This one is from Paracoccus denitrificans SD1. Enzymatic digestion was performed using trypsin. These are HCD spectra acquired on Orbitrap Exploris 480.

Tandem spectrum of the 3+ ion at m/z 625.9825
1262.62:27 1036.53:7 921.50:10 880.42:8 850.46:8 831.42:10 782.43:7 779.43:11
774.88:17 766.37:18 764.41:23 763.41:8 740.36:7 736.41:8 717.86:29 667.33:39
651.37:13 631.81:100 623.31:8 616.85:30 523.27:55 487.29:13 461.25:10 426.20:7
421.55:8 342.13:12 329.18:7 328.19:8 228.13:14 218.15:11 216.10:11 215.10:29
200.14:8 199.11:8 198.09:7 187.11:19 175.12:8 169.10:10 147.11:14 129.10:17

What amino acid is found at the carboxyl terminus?
R, arginine.

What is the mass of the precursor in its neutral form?
A neutral mass of 1874.926 Da follows from (m/z − 1.00728) × 3.

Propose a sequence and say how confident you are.
VDLNTAPEDAAQKPHNR (near certain, 99%)

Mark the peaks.
169.10: internal AP, 175.12: y1, 187.11: a2, 198.09: internal NT-H2O, 200.14: internal LN-CO, 215.10: b2, 216.10: internal NT, 228.13: internal LN, 328.19: b3, 329.18: internal LNT, 342.13: internal PED, 461.25: y8++, 523.27: y4, 623.31: y11-NH3++, 631.81: y11++, 651.37: y5, 667.33: y12++, 717.86: y13++, 766.37: y14-NH3++, 774.88: y14++, 779.43: y6, 831.42: y15++, 850.46: y7, 880.42: y16-NH3++, 921.50: y8, 1036.53: y9, 1262.62: y11

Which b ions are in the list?
b2 and b3.

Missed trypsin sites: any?
Missed cleavages: none.

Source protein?
Formamidase (Pden_3569, A1B7Z3), residues 8 to 24.

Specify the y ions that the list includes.
y1, y4, y5, y6, y7, y8, y9, y11, y12, y13, y14 and y15.